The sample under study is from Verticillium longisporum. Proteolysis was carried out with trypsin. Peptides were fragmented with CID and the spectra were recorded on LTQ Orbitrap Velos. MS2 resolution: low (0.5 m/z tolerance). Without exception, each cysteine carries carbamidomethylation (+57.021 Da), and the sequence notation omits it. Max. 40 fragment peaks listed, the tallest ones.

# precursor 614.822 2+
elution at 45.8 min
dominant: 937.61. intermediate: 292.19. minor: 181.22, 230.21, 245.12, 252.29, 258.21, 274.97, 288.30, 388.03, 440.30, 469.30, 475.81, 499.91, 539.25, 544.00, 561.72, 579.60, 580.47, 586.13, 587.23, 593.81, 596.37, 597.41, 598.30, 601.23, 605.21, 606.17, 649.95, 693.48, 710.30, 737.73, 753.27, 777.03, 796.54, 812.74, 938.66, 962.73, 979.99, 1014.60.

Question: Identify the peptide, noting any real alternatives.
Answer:
  YQPFLYELR: 0.98

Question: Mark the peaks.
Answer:
288.30  y2
292.19  b2
469.30  y7++
937.61  y7
938.66  y7 13C

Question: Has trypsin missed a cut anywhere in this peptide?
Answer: Count: 0.

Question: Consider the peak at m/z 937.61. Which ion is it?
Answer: m/z 937.61 corresponds to y7, i.e. the last 7 residues (PFLYELR), charge 1+.

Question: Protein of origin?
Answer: Glycoside hydrolase family 93 protein (BN1723_002792, A0A0G4LI08), residues 209 to 217 (shared; other genes: 4).

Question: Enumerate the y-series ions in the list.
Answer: y2 and y7.